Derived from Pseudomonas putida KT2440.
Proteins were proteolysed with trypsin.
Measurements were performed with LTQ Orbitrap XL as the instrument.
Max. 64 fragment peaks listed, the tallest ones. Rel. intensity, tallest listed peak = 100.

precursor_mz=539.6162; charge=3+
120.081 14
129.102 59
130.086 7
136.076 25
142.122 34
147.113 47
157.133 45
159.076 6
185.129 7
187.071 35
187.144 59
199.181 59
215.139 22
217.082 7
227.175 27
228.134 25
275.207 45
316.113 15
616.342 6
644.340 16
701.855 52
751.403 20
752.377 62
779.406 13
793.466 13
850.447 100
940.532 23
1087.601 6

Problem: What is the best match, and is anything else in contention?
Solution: LTDAEFFFKQDKK (0.99)

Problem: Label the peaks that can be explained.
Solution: imm(F) 120.081, y1-H2O 129.102, y1-NH3 130.086, y1 147.113, DA-CO internal 159.076, DA internal 187.071, a2 187.144, b2 215.139, TD internal 217.082, y2 275.207, DAE internal 316.113, y10^2 644.340, y11^2 701.855, y12^2 752.377, y6 793.466, y7 940.532, y8 1087.601

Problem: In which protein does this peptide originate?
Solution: Glycine--tRNA ligase beta subunit (glyS, Q88RR9), residues 322 to 334.

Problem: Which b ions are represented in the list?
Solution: b2.